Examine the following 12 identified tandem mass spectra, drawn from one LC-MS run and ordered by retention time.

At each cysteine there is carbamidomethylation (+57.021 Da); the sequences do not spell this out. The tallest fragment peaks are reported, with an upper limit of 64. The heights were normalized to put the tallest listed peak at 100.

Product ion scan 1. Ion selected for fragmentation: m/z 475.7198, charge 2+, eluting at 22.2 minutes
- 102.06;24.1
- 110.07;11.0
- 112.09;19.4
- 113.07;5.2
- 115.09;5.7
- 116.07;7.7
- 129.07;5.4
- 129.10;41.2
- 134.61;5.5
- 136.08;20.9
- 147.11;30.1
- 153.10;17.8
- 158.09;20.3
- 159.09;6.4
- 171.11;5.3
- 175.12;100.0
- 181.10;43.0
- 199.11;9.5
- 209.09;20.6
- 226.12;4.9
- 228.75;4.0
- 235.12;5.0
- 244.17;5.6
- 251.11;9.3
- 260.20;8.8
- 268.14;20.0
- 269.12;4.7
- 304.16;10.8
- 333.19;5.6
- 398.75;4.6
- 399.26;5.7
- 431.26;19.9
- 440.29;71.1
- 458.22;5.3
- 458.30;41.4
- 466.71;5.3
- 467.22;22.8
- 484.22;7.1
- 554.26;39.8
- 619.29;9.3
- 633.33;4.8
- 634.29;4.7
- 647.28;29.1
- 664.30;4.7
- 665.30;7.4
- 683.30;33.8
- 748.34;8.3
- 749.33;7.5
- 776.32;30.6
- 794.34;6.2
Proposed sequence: (-17.03)-QRESYER
ID confidence: 99%
Share of listed intensity explained: 49%
Organism: Homo sapiens
Assigned peaks:
immonium E: 102.06
immonium R-NH3: 112.09
immonium Y: 136.08
y(1)-NH3: 158.09
y(1): 175.12
b(2)-NH3: 251.11
b(2): 268.14
y(4)-NH3++: 269.12
y(2): 304.16
parent-H2O++: 466.71
y(3): 467.22
b(4): 484.22
y(4): 554.26
a(5): 619.29
b(5): 647.28
y(5)-H2O: 665.30
y(5): 683.30
b(6): 776.32

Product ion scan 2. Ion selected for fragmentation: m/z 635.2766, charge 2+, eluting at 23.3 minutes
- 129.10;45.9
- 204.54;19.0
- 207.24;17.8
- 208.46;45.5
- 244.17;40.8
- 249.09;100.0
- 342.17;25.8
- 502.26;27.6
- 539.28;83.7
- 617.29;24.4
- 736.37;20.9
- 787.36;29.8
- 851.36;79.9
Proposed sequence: M(+15.99)TGLSM(+15.99)DGGGSPK
ID confidence: 90%
Share of listed intensity explained: 62%
Organism: Homo sapiens
Assigned peaks:
y(1)-H2O: 129.10
y(2): 244.17
b(2): 249.09
y(6): 502.26
y(7): 617.29
y(9)-CH4SO: 787.36
y(9): 851.36

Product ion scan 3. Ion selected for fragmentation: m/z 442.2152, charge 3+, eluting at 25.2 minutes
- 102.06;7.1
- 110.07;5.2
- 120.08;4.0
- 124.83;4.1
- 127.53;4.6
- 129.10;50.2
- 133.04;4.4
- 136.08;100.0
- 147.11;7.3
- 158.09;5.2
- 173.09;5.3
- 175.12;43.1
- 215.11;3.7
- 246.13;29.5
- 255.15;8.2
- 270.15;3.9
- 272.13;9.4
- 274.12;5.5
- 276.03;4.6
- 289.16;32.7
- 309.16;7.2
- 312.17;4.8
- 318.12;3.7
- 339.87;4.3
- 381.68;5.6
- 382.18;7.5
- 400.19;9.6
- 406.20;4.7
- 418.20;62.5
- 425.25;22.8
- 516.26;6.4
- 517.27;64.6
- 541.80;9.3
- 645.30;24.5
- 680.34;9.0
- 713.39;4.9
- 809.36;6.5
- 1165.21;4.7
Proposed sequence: CLKNEYVENR
ID confidence: 99%
Share of listed intensity explained: 69%
Organism: Homo sapiens
Assigned peaks:
immonium E: 102.06
a(1): 133.04
immonium Y: 136.08
y(1)-NH3: 158.09
y(1): 175.12
a(2): 246.13
y(2)-NH3: 272.13
b(2): 274.12
y(2): 289.16
y(3)-H2O: 400.19
y(3): 418.20
b(4): 516.26
y(4): 517.27
b(5): 645.30
y(5): 680.34

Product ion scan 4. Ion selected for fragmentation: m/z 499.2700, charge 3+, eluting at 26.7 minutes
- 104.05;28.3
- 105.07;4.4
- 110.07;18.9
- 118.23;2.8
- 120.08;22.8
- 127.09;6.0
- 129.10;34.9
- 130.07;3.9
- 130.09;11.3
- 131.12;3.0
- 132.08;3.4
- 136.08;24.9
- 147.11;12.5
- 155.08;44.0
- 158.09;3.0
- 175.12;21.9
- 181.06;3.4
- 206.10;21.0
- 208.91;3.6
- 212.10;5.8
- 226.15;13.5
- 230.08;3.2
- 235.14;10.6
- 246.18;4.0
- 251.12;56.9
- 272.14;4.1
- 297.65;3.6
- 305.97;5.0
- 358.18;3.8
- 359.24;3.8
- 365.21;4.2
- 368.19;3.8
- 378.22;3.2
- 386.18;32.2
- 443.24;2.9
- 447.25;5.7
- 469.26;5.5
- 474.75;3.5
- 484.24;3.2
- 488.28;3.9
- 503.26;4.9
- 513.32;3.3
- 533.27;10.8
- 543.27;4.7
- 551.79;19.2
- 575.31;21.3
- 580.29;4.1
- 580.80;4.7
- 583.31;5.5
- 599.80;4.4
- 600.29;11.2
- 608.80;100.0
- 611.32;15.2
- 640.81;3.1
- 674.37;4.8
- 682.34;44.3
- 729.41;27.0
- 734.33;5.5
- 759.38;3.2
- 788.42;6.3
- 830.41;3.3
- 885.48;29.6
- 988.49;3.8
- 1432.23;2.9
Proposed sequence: RDNPKPNVSEALR
ID confidence: 99%
Share of listed intensity explained: 20%
Organism: Homo sapiens
Assigned peaks:
y(1)-NH3: 158.09
y(1): 175.12
b(2): 272.14
b(5)-NH3++: 297.65
a(3): 358.18
y(3): 359.24
b(3): 386.18
y(8)++: 443.24
y(4): 488.28
y(5): 575.31
b(5): 611.32
y(6): 674.37
y(7): 788.42
y(8): 885.48

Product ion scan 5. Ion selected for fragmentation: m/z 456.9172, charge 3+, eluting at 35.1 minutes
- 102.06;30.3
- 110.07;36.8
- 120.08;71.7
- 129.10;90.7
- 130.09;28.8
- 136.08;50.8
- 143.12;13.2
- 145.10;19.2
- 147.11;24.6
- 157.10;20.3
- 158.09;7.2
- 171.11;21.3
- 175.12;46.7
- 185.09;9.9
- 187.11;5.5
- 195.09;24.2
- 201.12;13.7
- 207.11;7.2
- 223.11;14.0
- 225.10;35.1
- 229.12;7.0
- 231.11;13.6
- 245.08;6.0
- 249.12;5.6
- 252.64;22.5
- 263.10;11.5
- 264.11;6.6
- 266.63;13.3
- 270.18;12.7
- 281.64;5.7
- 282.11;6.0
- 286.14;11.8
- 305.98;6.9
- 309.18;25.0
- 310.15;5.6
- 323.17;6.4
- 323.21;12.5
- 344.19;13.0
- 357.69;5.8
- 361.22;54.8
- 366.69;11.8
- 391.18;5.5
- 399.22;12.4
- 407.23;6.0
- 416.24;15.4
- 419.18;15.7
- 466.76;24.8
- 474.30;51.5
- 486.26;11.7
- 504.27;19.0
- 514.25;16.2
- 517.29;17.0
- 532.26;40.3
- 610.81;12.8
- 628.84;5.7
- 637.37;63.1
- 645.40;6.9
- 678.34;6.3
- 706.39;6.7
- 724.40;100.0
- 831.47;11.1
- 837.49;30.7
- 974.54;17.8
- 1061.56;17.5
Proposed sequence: LGHSHLSYLSVR
ID confidence: 99%
Share of listed intensity explained: 55%
Organism: Homo sapiens
Assigned peaks:
immonium H: 110.07
immonium Y: 136.08
a(2): 143.12
y(1)-NH3: 158.09
b(2): 171.11
y(1): 175.12
internal-SV: 187.11
internal-GH: 195.09
internal-LS: 201.12
internal-HS: 225.10
b(5)++: 266.63
b(6)++: 323.17
y(3)-NH3: 344.19
b(7)-H2O++: 357.69
y(3): 361.22
b(7)++: 366.69
internal-GHSH: 419.18
y(4): 474.30
a(5): 504.27
b(5)-H2O: 514.25
b(5): 532.26
y(5): 637.37
y(6)-H2O: 706.39
y(6): 724.40
y(7): 837.49
y(8): 974.54
y(9): 1061.56
Probable co-eluting peptide: LGVEFDETTADDRKVK, 4+, precursor 456.49. Ions: y(1) 147.11, b(3) 270.18, b(4) 399.22, y(5) 645.40, y(7) 831.47

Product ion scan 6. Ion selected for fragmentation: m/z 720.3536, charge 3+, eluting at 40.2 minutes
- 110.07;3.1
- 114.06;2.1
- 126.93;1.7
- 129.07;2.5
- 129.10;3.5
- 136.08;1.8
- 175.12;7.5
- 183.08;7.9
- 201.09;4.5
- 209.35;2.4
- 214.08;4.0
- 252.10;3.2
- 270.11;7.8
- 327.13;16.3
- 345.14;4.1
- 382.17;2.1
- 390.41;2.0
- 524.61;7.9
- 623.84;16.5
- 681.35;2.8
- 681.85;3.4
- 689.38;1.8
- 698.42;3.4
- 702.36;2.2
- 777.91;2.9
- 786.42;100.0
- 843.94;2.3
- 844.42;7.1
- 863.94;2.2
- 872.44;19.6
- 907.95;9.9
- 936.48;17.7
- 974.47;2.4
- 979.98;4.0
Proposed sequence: (+42.01)-ASSGAGDPLDSKRGEAPFAQR
ID confidence: 99%
Share of listed intensity explained: 83%
Organism: Homo sapiens
Assigned peaks:
b(1): 114.06
internal-GA: 129.07
y(1): 175.12
b(2)-H2O: 183.08
b(2): 201.09
b(3)-H2O: 270.11
b(4)-H2O: 327.13
b(4): 345.14
y(11)++: 623.84
y(12)++: 681.35
y(12)++ isotope: 681.85
y(6): 689.38
y(14)-NH3++: 777.91
y(14)++: 786.42
y(15)++: 843.94
y(16)++: 872.44
y(17)++: 907.95
y(18)++: 936.48
y(19)++: 979.98

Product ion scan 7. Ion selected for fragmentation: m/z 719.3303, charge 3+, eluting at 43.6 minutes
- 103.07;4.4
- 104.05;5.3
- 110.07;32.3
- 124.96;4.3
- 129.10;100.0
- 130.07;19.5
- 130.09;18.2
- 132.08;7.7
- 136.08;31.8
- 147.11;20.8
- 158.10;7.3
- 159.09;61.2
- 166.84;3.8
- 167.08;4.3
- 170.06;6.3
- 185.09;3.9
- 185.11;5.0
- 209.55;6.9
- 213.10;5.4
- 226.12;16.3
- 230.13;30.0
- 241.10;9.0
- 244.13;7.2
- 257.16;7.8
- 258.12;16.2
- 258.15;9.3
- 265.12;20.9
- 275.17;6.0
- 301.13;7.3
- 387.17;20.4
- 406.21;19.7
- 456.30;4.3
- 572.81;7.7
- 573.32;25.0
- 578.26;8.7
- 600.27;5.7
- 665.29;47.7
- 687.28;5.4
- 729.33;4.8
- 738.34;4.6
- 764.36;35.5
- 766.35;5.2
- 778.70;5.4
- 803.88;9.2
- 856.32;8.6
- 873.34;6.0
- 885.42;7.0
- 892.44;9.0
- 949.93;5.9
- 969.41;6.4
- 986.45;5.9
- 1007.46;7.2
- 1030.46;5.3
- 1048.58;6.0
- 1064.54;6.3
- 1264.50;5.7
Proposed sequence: WAEYHADIYDKVSGDMQK
ID confidence: 99%
Share of listed intensity explained: 70%
Organism: Homo sapiens
Assigned peaks:
immonium M: 104.05
immonium H: 110.07
y(1)-H2O: 129.10
y(1)-NH3: 130.09
immonium Y: 136.08
y(1): 147.11
immonium W: 159.09
a(2): 230.13
internal-DK: 244.13
y(2)-H2O: 257.16
b(2): 258.12
y(2)-NH3: 258.15
y(2): 275.17
internal-YH: 301.13
b(3): 387.17
y(3): 406.21
y(5): 578.26
y(6): 665.29
b(5): 687.28
y(7): 764.36
y(14)++: 803.88
b(7): 873.34
y(15)++: 885.42
y(8): 892.44
y(16)++: 949.93
b(8): 986.45

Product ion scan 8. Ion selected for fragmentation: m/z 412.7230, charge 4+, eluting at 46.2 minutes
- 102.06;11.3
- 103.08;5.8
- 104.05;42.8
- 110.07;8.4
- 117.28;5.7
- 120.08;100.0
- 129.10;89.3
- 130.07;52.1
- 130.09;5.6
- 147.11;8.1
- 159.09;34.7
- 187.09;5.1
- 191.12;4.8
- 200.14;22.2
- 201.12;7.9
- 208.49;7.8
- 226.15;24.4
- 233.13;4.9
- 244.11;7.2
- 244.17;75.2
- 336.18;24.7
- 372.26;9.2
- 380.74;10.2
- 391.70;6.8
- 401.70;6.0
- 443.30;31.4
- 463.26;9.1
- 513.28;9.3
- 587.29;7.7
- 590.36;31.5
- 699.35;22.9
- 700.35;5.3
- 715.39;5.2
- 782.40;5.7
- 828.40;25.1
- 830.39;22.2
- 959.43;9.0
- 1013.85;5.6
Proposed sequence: MGRLEGWEVFAKPK
ID confidence: 99%
Share of listed intensity explained: 69%
Organism: Homo sapiens
Assigned peaks:
immonium E: 102.06
immonium M: 104.05
immonium F: 120.08
y(1)-H2O: 129.10
y(1)-NH3: 130.09
y(1): 147.11
immonium W: 159.09
internal-AK: 200.14
y(2)-H2O: 226.15
internal-GW: 244.11
y(2): 244.17
y(3): 372.26
y(4): 443.30
b(5): 587.29
y(5): 590.36
b(7): 830.39
b(8): 959.43

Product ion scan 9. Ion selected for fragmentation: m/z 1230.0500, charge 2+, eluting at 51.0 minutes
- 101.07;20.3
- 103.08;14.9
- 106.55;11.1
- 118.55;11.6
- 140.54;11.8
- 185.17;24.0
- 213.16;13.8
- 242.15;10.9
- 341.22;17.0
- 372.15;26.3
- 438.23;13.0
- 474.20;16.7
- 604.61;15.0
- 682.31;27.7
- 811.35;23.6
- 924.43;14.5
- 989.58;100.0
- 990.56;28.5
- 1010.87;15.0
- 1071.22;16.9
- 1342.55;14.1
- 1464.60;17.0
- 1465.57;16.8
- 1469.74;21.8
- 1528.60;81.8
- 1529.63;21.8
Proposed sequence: VIQNEFTVGEECELETM(+15.99)TGEK
ID confidence: 90%
Share of listed intensity explained: 46%
Assigned peaks:
immonium Q: 101.07
a(2): 185.17
b(2): 213.16
b(3): 341.22
internal-QNE: 372.15
b(4)-NH3: 438.23
y(6): 682.31
y(7): 811.35
y(8): 924.43
y(11): 1342.55
y(13): 1528.60

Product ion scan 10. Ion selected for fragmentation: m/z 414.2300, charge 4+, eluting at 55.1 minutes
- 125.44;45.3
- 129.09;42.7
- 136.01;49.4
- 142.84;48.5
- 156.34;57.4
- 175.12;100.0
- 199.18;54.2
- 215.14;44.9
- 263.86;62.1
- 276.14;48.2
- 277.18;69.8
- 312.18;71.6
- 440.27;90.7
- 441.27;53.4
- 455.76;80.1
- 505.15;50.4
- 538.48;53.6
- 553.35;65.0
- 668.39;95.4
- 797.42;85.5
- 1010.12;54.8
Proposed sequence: ILTMDGLIEDIKHR
ID confidence: 99%
Share of listed intensity explained: 57%
Organism: Homo sapiens
Assigned peaks:
y(1): 175.12
a(2): 199.18
internal-LT: 215.14
y(4)++: 277.18
y(2): 312.18
y(3): 440.27
y(7)++: 455.76
y(4): 553.35
y(5): 668.39
y(6): 797.42

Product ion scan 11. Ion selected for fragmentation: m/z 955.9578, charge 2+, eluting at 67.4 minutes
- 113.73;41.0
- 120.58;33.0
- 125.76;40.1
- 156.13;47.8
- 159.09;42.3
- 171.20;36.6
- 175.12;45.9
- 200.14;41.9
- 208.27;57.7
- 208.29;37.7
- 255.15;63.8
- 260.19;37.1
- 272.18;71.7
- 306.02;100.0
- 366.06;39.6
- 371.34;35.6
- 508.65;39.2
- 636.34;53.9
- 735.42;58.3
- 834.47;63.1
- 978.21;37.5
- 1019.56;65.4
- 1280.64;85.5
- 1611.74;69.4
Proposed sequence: WLSDECTNAVVNFLSR
ID confidence: 90%
Share of listed intensity explained: 45%
Organism: Homo sapiens
Assigned peaks:
immonium W: 159.09
y(1): 175.12
a(2): 272.18
y(5): 636.34
y(6): 735.42
y(7): 834.47
y(9): 1019.56
y(11): 1280.64
y(14): 1611.74

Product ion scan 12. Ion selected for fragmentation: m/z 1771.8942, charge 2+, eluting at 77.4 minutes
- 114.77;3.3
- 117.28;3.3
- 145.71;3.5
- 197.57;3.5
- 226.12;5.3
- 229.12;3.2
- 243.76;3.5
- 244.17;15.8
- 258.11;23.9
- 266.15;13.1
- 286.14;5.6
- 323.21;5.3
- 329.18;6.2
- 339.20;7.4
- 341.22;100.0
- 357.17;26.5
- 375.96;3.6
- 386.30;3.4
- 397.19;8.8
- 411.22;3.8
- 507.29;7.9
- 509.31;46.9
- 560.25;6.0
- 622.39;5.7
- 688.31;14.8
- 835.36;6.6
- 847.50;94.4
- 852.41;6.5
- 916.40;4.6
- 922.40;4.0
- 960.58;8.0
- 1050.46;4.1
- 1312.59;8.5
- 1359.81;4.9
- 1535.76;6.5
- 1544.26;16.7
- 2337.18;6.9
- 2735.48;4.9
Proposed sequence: AGEVVPPAMYQFSQYVCQQTGLQIPQLPAPPK
ID confidence: 90%
Share of listed intensity explained: 85%
Organism: Homo sapiens
Assigned peaks:
internal-PQ: 226.12
internal-EV: 229.12
y(2): 244.17
b(3): 258.11
internal-PPA: 266.15
internal-GEV: 286.14
y(3)-H2O: 323.21
a(4): 329.18
internal-QIP: 339.20
y(3): 341.22
b(4): 357.17
internal-PPAM: 397.19
internal-PQLPA: 507.29
y(5): 509.31
internal-PPAMY: 560.25
y(6): 622.39
internal-PPAMYQ: 688.31
y(8): 847.50
y(9): 960.58
y(13): 1359.81
y(27)-NH3++: 1535.76
y(27)++: 1544.26

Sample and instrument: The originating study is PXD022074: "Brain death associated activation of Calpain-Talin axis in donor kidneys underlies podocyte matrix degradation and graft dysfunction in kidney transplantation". Organism: Homo sapiens. Recorded for this sample: run type: fraction series; material: kidney cortex biopsy, pooled; fraction: gel slice 23. The proteins had been digested by trypsin. Run on Q Exactive HF.